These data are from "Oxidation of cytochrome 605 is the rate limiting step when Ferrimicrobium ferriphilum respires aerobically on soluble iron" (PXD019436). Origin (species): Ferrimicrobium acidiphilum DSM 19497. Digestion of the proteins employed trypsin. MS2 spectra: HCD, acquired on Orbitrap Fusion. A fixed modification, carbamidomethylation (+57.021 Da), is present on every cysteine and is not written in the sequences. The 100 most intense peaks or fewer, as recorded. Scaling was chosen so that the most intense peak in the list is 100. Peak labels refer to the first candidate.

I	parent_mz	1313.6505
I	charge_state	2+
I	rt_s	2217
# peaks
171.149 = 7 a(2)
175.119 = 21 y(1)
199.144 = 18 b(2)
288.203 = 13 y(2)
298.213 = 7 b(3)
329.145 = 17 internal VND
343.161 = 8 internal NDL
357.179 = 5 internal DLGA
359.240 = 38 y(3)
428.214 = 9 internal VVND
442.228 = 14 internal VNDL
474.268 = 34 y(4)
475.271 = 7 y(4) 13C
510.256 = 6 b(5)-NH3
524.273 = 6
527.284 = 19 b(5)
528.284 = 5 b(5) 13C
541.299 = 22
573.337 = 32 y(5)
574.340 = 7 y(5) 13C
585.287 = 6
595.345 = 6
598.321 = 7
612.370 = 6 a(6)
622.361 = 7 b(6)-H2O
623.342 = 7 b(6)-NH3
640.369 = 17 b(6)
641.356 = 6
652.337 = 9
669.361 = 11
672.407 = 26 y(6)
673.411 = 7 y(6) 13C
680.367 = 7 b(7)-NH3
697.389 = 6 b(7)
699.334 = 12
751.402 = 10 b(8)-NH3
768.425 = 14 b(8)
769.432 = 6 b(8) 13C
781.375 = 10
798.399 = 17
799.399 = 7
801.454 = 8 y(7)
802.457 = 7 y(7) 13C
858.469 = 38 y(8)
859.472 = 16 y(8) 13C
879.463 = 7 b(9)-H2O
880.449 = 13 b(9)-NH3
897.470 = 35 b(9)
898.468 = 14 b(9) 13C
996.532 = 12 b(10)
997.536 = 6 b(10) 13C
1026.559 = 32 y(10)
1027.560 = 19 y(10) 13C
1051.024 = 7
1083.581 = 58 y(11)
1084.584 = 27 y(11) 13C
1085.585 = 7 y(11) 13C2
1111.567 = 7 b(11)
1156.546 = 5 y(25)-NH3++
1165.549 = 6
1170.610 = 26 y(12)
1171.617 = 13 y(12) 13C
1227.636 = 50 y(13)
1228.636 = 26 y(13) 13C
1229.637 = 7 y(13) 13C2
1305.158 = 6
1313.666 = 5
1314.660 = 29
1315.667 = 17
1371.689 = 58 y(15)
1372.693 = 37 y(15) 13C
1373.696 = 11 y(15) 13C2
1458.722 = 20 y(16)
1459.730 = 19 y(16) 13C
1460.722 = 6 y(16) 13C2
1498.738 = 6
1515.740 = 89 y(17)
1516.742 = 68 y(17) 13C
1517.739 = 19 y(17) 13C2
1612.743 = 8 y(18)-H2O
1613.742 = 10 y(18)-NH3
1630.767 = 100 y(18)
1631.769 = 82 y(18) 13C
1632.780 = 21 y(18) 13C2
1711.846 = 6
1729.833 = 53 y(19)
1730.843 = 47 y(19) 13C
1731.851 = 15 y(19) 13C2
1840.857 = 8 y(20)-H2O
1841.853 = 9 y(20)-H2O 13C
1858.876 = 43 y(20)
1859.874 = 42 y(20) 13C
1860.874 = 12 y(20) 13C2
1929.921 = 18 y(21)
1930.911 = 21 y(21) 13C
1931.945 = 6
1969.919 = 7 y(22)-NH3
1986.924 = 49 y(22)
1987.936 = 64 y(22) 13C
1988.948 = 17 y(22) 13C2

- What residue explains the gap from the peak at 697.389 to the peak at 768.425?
  Between the peaks lies a gap of 71.036, matching alanine (A), for which the residue mass is 71.037.

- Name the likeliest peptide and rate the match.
  VVVNDLGAEVDGSGSGSGPAGEVVDAIR
Reliability: almost certain
Other contenders: none in contention

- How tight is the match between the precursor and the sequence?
  Error in ppm: -0.7 (calculated m/z 1313.6514).

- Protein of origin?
  Putative short-chain type dehydrogenase/reductase (FEAC_14920, A0A0D8FTW6), residues 34 to 61.

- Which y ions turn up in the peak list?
  y1, y2, y3, y4, y5, y6, y7, y8, y10, y11, y12, y13, y15, y16, y17, y18, y19, y20, y21 and y22.

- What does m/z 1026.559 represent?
  Peak m/z 1026.559 -> y(10): the last 10 residues (PAGEVVDAIR), charge 1+.